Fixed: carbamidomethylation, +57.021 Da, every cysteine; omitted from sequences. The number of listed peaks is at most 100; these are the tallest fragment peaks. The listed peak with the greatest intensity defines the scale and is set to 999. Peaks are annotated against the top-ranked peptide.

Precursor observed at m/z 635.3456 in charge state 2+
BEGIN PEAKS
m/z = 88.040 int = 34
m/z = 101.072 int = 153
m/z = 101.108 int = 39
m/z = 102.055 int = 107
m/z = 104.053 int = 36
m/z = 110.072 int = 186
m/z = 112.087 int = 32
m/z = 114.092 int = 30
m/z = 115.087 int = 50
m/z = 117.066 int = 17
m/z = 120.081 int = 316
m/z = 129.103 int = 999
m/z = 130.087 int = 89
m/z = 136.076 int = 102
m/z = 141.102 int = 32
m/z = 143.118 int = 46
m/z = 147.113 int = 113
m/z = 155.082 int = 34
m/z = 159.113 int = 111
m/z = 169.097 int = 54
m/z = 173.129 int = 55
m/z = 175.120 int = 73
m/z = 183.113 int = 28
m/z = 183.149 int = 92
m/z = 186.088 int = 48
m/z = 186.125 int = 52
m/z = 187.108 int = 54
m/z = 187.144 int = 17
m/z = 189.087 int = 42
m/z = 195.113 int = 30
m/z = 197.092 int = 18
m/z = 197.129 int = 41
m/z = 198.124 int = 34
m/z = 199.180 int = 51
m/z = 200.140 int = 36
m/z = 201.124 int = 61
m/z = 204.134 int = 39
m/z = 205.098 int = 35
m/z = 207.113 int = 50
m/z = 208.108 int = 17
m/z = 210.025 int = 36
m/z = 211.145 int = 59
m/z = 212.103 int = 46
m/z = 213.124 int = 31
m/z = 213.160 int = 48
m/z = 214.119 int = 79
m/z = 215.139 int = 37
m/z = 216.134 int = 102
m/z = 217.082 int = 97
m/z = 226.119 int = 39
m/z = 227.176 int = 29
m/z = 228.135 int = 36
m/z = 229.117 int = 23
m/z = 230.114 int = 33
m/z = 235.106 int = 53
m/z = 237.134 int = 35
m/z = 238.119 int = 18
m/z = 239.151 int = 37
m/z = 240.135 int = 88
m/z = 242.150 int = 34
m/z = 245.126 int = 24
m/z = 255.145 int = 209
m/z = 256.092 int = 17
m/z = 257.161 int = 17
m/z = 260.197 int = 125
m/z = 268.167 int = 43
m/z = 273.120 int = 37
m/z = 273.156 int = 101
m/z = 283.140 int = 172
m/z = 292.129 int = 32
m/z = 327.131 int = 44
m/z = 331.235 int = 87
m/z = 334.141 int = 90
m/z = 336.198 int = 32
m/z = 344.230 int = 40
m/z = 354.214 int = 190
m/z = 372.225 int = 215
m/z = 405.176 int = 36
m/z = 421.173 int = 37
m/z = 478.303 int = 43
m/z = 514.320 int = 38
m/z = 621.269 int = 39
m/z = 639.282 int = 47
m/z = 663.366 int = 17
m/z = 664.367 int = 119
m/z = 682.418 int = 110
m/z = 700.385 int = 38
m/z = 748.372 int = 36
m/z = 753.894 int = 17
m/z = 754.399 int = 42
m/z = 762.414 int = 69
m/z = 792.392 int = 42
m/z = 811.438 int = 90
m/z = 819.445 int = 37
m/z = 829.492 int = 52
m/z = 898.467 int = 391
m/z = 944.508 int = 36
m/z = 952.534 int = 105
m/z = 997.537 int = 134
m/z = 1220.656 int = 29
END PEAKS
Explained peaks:
147.113  y(1)
260.197  y(2)
331.235  y(3)
478.303  y(4)
664.367  y(6)
811.438  y(7)
898.467  y(8)
997.537  y(9)
273.156  b(3)
372.225  b(4)
792.392  b(8)
129.103  y(1)-H2O
130.087  y(1)-NH3
255.145  b(3)-H2O
354.214  b(4)-H2O
117.066  a(2)
344.230  a(4)
292.129  int(SFG)
334.141  int(FGE)
405.176  int(GEFA)
421.173  int(SFGE)
101.108  K immonium
102.055  E immonium
120.081  F immonium
Putative peptide: GSKVSFGEFALK
Reliability: 99%
Formula: C59H92N14O17; Calculated monoisotopic mass: 1268.6765 Da; Explained intensity: 49%; Order not fixed by the main ion series: G1-K3, G7-E8

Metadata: Enzyme used for proteolysis: trypsin. Instrument = Q Exactive HF; fragmentation = HCD.